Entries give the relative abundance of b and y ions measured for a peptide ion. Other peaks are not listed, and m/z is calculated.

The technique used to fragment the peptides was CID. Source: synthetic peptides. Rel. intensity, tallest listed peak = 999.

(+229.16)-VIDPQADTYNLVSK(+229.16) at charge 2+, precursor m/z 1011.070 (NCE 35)
329.24(60)[b1] 376.28(40)[y1] 442.32(100)[b2] 463.31(100)[y2] 557.35(949)[b3] 562.38(60)[y3]
675.46(30)[y4] 732.90(10)[y11^2] 782.46(50)[b5] 789.50(50)[y5] 790.41(20)[y12^2] 853.50(40)[b6]
952.57(40)[y6] 968.53(180)[b7] 1053.61(230)[y7] 1069.57(10)[b8] 1168.64(70)[y8] 1232.64(20)[b9]
1239.68(80)[y9] 1346.68(20)[b10] 1367.74(10)[y10] 1459.76(40)[b11] 1464.79(999)[y11] 1558.83(60)[b12]
1579.82(70)[y12] 1645.86(10)[b13] 1692.90(70)[y13]

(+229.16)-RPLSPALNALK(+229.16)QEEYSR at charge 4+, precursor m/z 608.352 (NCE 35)
175.12(24)[y1] 262.15(24)[y2] 298.71(49)[b3^2] 342.15(146)[y5^2] 386.27(73)[b1] 390.75(24)[b5^2]
425.21(317)[y3] 426.27(244)[b6^2] 482.81(244)[b7^2] 483.32(73)[b2] 527.29(24)[y11^3] 539.83(560)[b8^2]
540.68(536)[b11^3] 554.26(292)[y4] 575.35(560)[b9^2] 583.32(463)[y13^3] 584.81(292)[y7^2] 596.41(97)[b3]
626.38(731)[b13^3] 631.89(219)[b10^2] 641.35(341)[y8^2] 650.03(24)[y15^3] 669.40(999)[b14^3] 676.87(219)[y9^2]
682.38(49)[y16^3] 683.44(122)[b4] 723.75(97)[b15^3] 733.89(463)[y10^2] 752.76(536)[b16^3] 790.44(414)[y11^2]
810.52(73)[b11^2] 811.36(171)[y6] 825.95(219)[y12^2] 851.53(97)[b6] 874.55(731)[b12^2] 918.00(97)[y14^2]
939.07(49)[b13^2] 964.61(24)[b7] 1003.59(49)[b14^2] 1023.07(97)[y16^2]

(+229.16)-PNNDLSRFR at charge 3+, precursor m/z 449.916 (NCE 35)
175.12(30)[y1] 283.16(20)[y4^2] 322.19(60)[y2] 327.22(20)[b1] 339.71(999)[y5^2] 397.22(20)[y6^2]
441.27(50)[b2] 513.78(70)[b7^2] 555.31(40)[b3] 565.32(30)[y4] 587.31(80)[b8^2] 670.34(589)[b4]
678.40(20)[y5] 783.42(10)[b5]

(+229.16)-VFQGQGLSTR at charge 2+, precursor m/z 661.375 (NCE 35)
276.17(30)[y2] 329.24(410)[b1] 363.20(50)[y3] 476.28(250)[y4] 533.30(120)[y5] 604.37(320)[b3]
718.38(340)[y7] 789.45(240)[b5] 846.47(519)[b6] 959.55(320)[b7] 993.51(999)[y9] 1046.58(140)[b8]
1147.63(110)[b9]

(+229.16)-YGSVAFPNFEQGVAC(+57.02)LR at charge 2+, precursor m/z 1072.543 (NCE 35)
393.23(70)[b1] 448.23(20)[y3] 450.26(60)[b2] 519.27(90)[y4] 537.29(200)[b3] 618.34(70)[y5]
636.36(280)[b4] 675.36(60)[y6] 707.39(699)[b5] 754.87(20)[y13^2] 803.42(180)[y7] 804.40(40)[y14^2]
854.46(649)[b6] 876.43(10)[y16^2] 932.46(50)[y8] 951.51(20)[b7] 1079.53(20)[y9] 1193.57(50)[y10]
1212.63(30)[b9] 1290.63(999)[y11] 1341.67(110)[b10] 1437.69(410)[y12] 1469.73(40)[b11] 1508.73(340)[y13]
1526.75(20)[b12] 1607.80(60)[y14] 1625.82(70)[b13] 1694.83(30)[y15] 1696.85(40)[b14] 1751.85(150)[y16]
1856.88(10)[b15] 1969.97(50)[b16]